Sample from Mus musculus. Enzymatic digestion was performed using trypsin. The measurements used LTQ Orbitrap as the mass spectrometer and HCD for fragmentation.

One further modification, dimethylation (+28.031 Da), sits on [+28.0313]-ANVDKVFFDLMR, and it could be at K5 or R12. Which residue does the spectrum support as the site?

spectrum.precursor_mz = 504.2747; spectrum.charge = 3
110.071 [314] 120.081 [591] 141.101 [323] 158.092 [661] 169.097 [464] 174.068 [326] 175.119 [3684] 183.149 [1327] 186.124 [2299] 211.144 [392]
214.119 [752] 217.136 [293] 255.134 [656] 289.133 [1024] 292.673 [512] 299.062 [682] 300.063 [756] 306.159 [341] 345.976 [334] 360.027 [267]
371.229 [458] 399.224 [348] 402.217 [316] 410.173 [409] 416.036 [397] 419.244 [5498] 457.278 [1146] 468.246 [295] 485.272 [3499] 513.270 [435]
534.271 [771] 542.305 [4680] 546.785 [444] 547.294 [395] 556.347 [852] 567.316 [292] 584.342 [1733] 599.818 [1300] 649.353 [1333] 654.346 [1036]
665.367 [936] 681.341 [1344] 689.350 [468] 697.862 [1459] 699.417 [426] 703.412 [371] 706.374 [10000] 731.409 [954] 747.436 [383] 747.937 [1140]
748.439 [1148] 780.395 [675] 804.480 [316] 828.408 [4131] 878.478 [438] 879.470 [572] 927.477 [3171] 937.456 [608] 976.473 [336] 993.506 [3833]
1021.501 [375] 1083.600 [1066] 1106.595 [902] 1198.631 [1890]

Putting the modification on K5 matches y1 at 175.119, y3 at 419.244 and y6 at 828.408; putting it on R12 does not. The location is K5: [+28.0313]-ANVDK[+28.0313]VFFDLMR.

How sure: strong, 90%
Fragment assignments: 120.081 F immonium, 158.092 y1-NH3, 175.119 y1, 186.124 a2, 214.119 b2, 289.133 y2-NH3, 292.673 b5^2, 306.159 y2, 371.229 VDK[+28.0313] internal, 402.217 y3-NH3, 410.173 FFD internal, 419.244 y3, 485.272 NVDK[+28.0313] internal, 534.271 y4, 542.305 y8^2, 546.785 b9^2, 556.347 a5, 567.316 b5-NH3, 584.342 b5, 599.818 y9^2, 649.353 y10^2, 681.341 y5, 697.862 y11-NH3^2, 706.374 y11^2, 828.408 y6, 927.477 y7, 1083.600 y8, 1198.631 y9